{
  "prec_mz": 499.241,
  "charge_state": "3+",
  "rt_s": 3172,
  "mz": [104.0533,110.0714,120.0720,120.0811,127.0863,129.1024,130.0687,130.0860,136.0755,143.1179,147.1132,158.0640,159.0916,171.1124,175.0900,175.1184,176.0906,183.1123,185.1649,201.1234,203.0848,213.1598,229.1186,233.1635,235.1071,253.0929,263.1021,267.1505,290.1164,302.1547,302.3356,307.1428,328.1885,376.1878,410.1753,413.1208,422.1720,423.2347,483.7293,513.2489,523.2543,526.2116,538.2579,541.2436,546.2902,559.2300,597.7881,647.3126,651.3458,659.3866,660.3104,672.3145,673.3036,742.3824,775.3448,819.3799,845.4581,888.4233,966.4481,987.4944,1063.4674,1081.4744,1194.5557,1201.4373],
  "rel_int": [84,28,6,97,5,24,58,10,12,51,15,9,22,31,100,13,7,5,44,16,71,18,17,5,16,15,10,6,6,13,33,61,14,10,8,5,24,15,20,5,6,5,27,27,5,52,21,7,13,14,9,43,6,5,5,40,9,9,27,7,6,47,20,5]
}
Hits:
1. MAVLDFFLHDC[Carbamidomethyl]K 0.99
Mods: carbamidomethylation on C11; Chemical formula: C68H102N16O18S2; Calculated mass: 1494.6999 Da; Explained intensity: 78%; Bond coverage: 10 of 11
Peak identities: 104.0533 is imm M; 110.0714 is imm H; 120.0811 is imm F; 129.1024 is y_1-H2O; 130.0860 is y_1-NH3; 143.1179 is AV-CO internal; 147.1132 is y_1; 171.1124 is AV internal; 175.0900 is a_2; 185.1649 is VL-CO internal; 201.1234 is LD-CO internal; 203.0848 is b_2; 213.1598 is VL internal; 229.1186 is LD internal; 235.1071 is DF-CO internal; 253.0929 is HD internal; 263.1021 is DF internal; 290.1164 is y_2-NH3; 302.1547 is b_3; 307.1428 is y_2; 328.1885 is VLD internal; 376.1878 is LDF internal; 413.1208 is HDC[Carbamidomethyl] internal; 422.1720 is y_3; 483.7293 is y_7^2; 513.2489 is FLHD internal; 523.2543 is LDFF internal; 526.2116 is LHDC[Carbamidomethyl] internal; 541.2436 is y_8^2; 559.2300 is y_4; 597.7881 is y_9^2; 647.3126 is y_10^2; 672.3145 is y_5; 819.3799 is y_6; 966.4481 is y_7; 1063.4674 is y_8-H2O; 1081.4744 is y_8; 1194.5557 is y_9

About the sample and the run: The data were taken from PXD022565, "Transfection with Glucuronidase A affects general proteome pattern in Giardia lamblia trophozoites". Sample origin: Giardia duodenalis assemblage B. The sample: strain: WBC6; material: trophozoites; genotype: wild type (untransfected); medium: modified TYI-S-33. Protease used: trypsin. How were the spectra acquired? On Q Exactive HF, using HCD.